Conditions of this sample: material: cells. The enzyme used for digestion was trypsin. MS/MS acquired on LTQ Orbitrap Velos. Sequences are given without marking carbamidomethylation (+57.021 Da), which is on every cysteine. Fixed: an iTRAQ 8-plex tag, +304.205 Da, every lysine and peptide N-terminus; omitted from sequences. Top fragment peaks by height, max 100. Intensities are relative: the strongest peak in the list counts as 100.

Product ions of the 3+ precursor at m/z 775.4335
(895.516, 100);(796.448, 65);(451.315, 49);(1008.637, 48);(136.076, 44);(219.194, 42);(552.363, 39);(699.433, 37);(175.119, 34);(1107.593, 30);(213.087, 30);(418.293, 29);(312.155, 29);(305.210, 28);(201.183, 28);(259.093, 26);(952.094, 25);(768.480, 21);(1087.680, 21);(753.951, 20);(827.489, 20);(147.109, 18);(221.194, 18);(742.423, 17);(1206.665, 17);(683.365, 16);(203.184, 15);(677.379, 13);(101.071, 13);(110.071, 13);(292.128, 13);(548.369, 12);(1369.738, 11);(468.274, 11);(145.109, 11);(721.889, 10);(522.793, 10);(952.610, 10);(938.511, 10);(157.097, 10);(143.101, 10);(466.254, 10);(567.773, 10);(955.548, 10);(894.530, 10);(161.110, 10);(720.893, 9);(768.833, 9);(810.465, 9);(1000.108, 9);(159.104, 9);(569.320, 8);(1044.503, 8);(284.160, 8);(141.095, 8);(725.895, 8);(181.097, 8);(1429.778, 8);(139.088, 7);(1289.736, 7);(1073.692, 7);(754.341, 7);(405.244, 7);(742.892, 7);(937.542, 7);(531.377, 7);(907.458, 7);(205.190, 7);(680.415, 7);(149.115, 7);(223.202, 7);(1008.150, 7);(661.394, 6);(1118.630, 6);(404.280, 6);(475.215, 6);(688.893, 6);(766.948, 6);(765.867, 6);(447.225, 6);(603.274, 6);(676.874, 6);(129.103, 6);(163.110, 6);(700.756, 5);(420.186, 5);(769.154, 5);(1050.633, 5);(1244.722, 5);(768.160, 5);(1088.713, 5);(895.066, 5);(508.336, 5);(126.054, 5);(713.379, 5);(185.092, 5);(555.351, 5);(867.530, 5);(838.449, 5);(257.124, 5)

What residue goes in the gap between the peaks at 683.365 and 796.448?
The gap amounts to 113.083; the matching residue is leucine or isoleucine (L/I) at residue mass 113.084.

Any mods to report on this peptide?
No, none to report.

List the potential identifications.
YTGGLVPDVYQQFTK, probability 0.99

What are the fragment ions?
y(1): 451.315
y(2): 552.363
y(3): 699.433
y(4): 827.489
y(5): 955.548
b(1): 468.274
b(2): 569.320
b(4): 683.365
b(5): 796.448
b(6): 895.516
b(8): 1107.593
b(9): 1206.665
b(10): 1369.738
y(4)-NH3: 810.465
y(4)-H2O 2+: 405.244
y(5)-H2O: 937.542
y(5)-NH3: 938.511
int VPD: 312.155
int YQQ: 420.186
int PDVY: 475.215
int PDVYQ: 603.274
immonium Q: 101.071
immonium Y: 136.076
tag ion: 305.210